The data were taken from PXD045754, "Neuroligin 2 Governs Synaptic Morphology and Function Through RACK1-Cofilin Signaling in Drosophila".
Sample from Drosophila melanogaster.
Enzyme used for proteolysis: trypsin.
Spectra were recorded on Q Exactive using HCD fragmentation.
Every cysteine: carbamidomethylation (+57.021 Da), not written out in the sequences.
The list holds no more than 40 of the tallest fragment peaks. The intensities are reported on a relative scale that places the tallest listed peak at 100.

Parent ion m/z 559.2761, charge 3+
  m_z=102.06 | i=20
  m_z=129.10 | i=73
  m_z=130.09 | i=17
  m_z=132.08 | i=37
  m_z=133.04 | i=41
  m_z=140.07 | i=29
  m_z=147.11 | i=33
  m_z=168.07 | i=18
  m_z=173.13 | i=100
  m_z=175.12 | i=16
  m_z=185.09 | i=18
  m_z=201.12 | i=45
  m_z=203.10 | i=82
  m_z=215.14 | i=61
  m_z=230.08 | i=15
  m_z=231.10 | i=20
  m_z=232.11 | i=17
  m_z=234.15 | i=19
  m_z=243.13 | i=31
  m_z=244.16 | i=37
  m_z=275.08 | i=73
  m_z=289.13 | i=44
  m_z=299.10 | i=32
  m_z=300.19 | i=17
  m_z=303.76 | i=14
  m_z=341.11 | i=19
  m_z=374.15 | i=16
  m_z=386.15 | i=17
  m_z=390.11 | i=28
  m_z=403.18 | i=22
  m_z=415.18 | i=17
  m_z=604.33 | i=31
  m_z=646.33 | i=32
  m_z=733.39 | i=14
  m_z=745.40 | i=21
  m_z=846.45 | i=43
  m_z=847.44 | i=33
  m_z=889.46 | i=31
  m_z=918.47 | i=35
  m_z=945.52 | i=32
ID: LEDNCVVTVNCKPK (prob. 0.99)
Mods: only the fixed ones | Theoretical neutral mass: 1674.8069 Da | Error: -0.3 ppm | Intensity explained: 39% | Bonds covered: 7 of 13 | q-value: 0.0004 | From protein: Protein Obscurin (Obsc, A8DYP0) | Organism: Drosophila melanogaster | Order taken from the database: L1-E2, D3-V6, N10-K12
Labelled peaks: 102.06 imm E | 129.10 y1-H2O | 130.09 y1-NH3 | 133.04 imm C(cam) | 147.11 y1 | 215.14 a2 | 243.13 b2 | 244.16 y2 | 300.19 internal-VVT | 374.15 internal-NCV | 390.11 internal-DNC | 646.33 y5 | 745.40 y6 | 846.45 y7 | 945.52 y8